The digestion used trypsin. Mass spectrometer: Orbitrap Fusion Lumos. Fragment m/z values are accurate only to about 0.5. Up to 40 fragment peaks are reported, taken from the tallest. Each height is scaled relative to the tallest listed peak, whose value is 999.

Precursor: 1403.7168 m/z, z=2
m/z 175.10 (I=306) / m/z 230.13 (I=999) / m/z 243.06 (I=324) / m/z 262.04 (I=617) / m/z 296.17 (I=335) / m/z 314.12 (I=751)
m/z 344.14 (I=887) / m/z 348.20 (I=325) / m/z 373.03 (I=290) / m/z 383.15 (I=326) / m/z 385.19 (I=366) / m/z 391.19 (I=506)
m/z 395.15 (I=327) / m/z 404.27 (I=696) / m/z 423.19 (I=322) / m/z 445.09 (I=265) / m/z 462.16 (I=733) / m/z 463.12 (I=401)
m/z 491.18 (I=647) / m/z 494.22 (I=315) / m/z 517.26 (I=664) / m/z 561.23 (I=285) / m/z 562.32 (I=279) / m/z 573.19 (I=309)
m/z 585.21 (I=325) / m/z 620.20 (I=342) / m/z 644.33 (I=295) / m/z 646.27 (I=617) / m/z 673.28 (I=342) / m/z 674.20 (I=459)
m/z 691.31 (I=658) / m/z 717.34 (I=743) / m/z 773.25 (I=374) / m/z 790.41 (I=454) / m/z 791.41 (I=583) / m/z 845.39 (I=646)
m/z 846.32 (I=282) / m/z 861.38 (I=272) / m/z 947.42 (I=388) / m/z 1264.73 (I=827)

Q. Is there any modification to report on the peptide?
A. The answer is no.

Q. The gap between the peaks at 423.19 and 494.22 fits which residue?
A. Taking the difference yields 71.03, in agreement with alanine (A), residue mass 71.04.

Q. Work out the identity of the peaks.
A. [(423.19, "y3"), (494.22, "y4"), (791.41, "y7"), (947.42, "y8"), (1264.73, "y11"), (230.13, "b2"), (344.14, "b3"), (491.18, "b4"), (620.20, "b5"), (691.31, "b6"), (790.41, "b7"), (861.38, "b8"), (673.28, "b6-H2O")]

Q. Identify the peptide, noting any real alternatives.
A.
- TQNFEAVAQYQFDFGLRPSIAYLK [99%]

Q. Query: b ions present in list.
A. b2, b3, b4, b5, b6, b7 and b8.

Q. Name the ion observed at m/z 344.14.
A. It is b3 at m/z 344.14: the first 3 residues (TQN), charge 1+.